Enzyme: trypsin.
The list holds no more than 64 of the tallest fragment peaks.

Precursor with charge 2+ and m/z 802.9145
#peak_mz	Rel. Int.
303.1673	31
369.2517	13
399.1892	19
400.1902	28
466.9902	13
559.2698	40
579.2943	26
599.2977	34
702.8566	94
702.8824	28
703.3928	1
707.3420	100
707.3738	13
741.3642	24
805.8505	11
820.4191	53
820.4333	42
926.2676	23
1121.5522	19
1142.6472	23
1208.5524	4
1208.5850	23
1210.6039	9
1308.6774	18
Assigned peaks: 579.2943 [y4], 599.2977 [b6], 702.8566 [y13 2+], 707.3420 [y6], 820.4333 [y7], 1121.5522 [y10], 1208.5850 [y11]
Putative peptide: SLPVSDSVLGAFEQR - high, 99%
Modifications: none | Cleavages seen: 7 of 14 | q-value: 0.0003 | Measured neutral mass: 1603.814 Da